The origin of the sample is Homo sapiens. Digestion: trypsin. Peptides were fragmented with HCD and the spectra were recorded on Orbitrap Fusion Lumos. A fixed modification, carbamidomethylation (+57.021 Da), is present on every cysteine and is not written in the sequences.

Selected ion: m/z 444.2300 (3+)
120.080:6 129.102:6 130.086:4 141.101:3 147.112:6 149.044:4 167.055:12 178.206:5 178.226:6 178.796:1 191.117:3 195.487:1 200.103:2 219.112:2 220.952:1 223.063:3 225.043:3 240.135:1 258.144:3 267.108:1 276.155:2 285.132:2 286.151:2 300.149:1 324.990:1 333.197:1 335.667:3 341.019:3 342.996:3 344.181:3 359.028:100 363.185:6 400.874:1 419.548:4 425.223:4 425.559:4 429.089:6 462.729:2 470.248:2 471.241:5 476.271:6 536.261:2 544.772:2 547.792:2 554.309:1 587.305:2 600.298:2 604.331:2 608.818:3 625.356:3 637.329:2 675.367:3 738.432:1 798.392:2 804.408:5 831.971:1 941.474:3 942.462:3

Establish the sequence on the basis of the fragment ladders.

Precursor neutral mass is 1329.668 Da (m/z 444.2300, charge state 3+).

The y ions, taken from the C-terminus, build up from water plus a proton (19.018):
y1 147.112: +128.094 = K
y2 276.155: +129.043 = E
y3 363.185: +87.030 = S
y4 476.271: +113.086 = L/I
y5 604.331: +128.060 = Q
y6 675.367: +71.036 = A
y7 804.408: +129.041 = E
y8 941.474: +137.066 = H
Subtract the last y ion from the whole peptide (MH+): 389.20 = a gap of unknown composition

Reading, N- to C-terminus: <389.20>HEAQLSEK (unresolved stretches are given as masses). L = Leu or Ile.

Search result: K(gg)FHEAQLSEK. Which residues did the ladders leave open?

Gap 389.20 -> K(gg)F (389.206)
Whole peptide: calculated 1329.668 Da, measured 1329.668.

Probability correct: 99%
Peaks accounted for: {"imm. F": 120.080, "y1-H2O": 129.102, "y1-NH3": 130.086, "y1": 147.112, "y2-H2O": 258.144, "y2": 276.155, "y3": 363.185, "y8-NH3^2+": 462.729, "y8^2+": 471.241, "y4": 476.271, "y9-NH3^2+": 536.261, "y9^2+": 544.772, "y5-NH3": 587.305, "y5": 604.331, "y6": 675.367, "y7": 804.408, "y8": 941.474}